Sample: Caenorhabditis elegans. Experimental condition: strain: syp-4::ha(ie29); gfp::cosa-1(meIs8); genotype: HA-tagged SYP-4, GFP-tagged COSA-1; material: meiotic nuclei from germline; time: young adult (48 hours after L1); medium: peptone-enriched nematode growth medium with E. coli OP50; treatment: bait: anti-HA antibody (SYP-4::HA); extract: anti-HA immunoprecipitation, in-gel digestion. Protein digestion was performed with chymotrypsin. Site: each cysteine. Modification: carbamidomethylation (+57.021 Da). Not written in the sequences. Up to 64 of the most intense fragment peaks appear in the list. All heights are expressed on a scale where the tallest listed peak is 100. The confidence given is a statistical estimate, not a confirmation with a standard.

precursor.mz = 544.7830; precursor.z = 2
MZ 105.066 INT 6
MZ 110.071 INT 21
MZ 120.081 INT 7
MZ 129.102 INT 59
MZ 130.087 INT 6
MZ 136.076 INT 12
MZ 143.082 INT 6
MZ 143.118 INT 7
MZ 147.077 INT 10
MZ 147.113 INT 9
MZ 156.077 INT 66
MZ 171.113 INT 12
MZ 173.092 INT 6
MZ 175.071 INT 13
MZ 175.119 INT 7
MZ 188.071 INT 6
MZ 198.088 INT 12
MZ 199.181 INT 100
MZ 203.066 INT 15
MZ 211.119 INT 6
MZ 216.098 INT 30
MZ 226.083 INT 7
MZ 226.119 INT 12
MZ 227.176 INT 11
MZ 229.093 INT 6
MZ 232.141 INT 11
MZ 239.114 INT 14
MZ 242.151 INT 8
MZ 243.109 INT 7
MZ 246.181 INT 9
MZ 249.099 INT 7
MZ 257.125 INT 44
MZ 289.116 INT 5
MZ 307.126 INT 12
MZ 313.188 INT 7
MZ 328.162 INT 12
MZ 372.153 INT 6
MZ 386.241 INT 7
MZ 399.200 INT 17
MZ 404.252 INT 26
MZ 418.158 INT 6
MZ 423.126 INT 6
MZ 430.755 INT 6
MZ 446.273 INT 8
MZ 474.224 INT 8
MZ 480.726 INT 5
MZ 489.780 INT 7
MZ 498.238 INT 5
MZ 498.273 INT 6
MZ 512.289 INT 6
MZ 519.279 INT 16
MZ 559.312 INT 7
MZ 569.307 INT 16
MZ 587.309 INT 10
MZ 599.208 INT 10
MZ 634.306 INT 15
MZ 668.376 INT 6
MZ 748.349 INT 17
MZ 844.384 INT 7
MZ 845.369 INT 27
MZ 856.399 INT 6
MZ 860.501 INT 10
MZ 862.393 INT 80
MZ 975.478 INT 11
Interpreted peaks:
mz,ion
147.113,y1
246.181,y2
404.252,y4
519.279,y5
634.306,y6
748.349,y7
862.393,y8
975.478,y9
227.176,b2
129.102,y1-H2O
130.087,y1-NH3
386.241,y4-H2O
844.384,y8-H2O
845.369,y8-NH3
199.181,a2
Proposed peptides:
#1 LINNDDGTVK, 0.99
Formula: C45H77N13O18
Precursor mass error: +0.5 ppm
Backbone bonds with an ion: 8 of 9
Observed mass: 1087.551 Da
Specificity: one end was not made by the enzyme
Order not shown by the fragments: G7-T8